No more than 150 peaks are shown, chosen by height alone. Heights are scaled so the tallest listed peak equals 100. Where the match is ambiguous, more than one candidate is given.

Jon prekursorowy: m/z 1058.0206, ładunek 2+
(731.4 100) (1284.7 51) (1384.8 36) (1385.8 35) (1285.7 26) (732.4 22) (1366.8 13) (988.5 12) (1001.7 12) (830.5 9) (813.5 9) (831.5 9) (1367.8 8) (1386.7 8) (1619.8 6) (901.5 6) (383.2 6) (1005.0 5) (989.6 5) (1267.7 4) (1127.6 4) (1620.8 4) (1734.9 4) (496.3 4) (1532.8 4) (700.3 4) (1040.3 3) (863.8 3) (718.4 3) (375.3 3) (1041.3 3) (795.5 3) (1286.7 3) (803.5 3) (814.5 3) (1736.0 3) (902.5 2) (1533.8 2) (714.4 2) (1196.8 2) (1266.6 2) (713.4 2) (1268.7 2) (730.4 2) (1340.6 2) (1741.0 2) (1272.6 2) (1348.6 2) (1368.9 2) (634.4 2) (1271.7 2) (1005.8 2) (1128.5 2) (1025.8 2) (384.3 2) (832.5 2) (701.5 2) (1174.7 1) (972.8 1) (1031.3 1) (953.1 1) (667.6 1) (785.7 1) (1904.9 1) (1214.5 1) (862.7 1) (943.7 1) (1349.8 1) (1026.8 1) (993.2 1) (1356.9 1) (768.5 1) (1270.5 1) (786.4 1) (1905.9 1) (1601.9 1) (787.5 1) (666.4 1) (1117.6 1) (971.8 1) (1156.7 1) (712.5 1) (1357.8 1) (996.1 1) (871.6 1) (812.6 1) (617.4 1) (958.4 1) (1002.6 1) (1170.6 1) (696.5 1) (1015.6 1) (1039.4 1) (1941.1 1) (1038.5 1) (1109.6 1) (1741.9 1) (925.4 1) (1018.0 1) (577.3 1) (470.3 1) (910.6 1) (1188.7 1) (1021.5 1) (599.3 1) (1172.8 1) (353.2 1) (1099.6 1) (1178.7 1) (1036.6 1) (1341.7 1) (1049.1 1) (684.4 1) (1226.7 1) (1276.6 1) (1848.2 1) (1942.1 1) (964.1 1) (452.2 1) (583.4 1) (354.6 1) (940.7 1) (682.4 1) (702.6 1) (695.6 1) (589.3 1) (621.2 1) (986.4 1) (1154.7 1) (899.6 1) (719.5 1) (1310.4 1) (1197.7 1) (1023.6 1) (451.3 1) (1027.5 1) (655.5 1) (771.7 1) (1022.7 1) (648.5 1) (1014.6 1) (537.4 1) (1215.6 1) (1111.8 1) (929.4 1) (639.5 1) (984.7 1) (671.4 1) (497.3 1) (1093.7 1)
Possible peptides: {"LPGLDSFTPQASAVPGSDAER": "very high, 99%"}
Modifications: none
Formula: C91H143N25O33
Calculated monoisotopic mass: 2114.0280 Da
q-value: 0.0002
From protein: NADH-quinone oxidoreductase subunit N (nuoN, P9WIW9)
Stretches of unproven order: P2-L4, F7-T8, P9-A11, P15-D18, A19-R21
Matched peaks:
- y3, 375.3
- b5, 496.3
- b5 isotope, 497.3
- y7-NH3, 714.4
- y7, 731.4
- y7 isotope, 732.4
- a8, 803.5
- b8-H2O, 813.5
- y8, 830.5
- b8, 831.5
- b8 isotope, 832.5
- y9, 901.5
- y9 isotope, 902.5
- y10, 988.5
- y10 isotope, 989.6
- y20 2+, 1001.7
- b11, 1127.6
- b11 isotope, 1128.5
- y13-H2O, 1266.6
- y13, 1284.7
- b14-H2O, 1366.8
- b14, 1384.8
- y15, 1532.8
- y15 isotope, 1533.8
- y16, 1619.8
- y16 isotope, 1620.8
- y17, 1734.9
- y17 isotope, 1736.0

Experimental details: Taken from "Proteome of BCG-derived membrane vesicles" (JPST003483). Organism: Mycobacterium tuberculosis variant bovis BCG. Conditions of this sample: strain: BCG; material: membrane vesicles; extract: SDS-PAGE in-gel tryptic digest. Proteolysis: trypsin. Data acquired on LTQ Orbitrap Velos Pro. The fragment scans are low resolution (about ±0.5 m/z).